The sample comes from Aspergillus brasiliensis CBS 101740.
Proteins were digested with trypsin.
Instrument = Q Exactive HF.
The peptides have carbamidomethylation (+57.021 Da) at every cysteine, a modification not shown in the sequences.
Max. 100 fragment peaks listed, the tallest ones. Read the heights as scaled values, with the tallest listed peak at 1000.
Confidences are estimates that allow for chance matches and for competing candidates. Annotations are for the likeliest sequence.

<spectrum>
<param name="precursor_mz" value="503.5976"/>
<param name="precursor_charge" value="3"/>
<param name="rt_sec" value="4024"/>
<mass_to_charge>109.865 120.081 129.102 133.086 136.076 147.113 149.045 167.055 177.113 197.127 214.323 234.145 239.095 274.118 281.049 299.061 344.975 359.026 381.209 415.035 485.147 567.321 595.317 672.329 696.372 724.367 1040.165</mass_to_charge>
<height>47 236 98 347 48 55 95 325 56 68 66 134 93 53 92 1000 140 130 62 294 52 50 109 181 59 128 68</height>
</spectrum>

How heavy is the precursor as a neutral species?
The m/z less the proton mass (1.00728), all multiplied by 3, is 1507.771 Da.

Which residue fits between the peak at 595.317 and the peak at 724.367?
The step is 129.050; glutamate (E) has residue mass 129.043 and matches it.

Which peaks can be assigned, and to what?
imm(F)	120.081
y6	672.329
y2	234.145
b6	724.367
b5	595.317
y1-H2O	129.102
y3	381.209
a6	696.372
y1	147.113
imm(Y)	136.076

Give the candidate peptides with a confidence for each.
KYFGVEIGSFFSK
Reliability: 99%
Not ruled out: none found

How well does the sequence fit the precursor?
With a calculated m/z of 503.5976, the error comes to -0.1 ppm.

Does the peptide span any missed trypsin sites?
1: after K1.

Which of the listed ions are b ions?
b5 and b6.

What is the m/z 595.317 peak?
The peak at m/z 595.317 comes from b5, that is, the first 5 residues (KYFGV), charge 1+.